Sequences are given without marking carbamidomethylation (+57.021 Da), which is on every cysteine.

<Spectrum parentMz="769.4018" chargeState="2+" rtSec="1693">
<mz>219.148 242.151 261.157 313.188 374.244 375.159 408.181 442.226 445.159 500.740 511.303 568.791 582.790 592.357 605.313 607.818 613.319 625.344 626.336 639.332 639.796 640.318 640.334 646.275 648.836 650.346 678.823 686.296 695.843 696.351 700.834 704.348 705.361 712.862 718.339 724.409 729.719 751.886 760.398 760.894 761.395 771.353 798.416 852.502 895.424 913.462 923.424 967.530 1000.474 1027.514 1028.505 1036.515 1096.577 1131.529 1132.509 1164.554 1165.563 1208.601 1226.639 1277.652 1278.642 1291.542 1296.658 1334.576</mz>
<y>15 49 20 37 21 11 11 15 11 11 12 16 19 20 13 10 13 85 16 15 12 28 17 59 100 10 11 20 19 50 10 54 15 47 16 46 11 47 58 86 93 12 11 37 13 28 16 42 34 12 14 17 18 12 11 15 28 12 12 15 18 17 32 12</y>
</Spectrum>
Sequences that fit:
#1 LQAEEDKVNHINK - tentative, 50%
#2 LQAEEDKVNHLNK - tentative, 50%
Observed mass: 1536.789 Da
Matched peaks (first sequence):
b(2) 242.151
y(2) 261.157
b(3) 313.188
y(3) 374.244
b(4) 442.226
int(AEED) 445.159
y(4) 511.303
b(10)²⁺ 582.790
y(10)²⁺ 613.319
y(5) 625.344
b(11)²⁺ 639.332
y(11)-NH3²⁺ 640.318
y(11)²⁺ 648.836
b(6) 686.296
b(12)²⁺ 696.351
y(12)-NH3²⁺ 704.348
y(12)²⁺ 712.862
y(6) 724.409
precursor-H2O²⁺ 760.398
precursor-NH3²⁺ 760.894
precursor-NH3²⁺ iso1 761.395
y(7) 852.502
b(8) 913.462
y(8) 967.530
b(9) 1027.514
y(9) 1096.577
b(10) 1164.554
y(10)-NH3 1208.601
b(11) 1277.652
y(11)-H2O 1278.642
y(11) 1296.658

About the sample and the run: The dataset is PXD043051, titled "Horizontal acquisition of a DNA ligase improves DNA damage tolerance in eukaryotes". The sample was taken from Adineta vaga. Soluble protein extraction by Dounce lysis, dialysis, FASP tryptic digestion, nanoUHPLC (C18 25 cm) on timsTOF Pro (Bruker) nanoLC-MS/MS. Sample details: material: whole animal soluble protein extract. Digestion was done with trypsin. The data come from timsTOF Pro.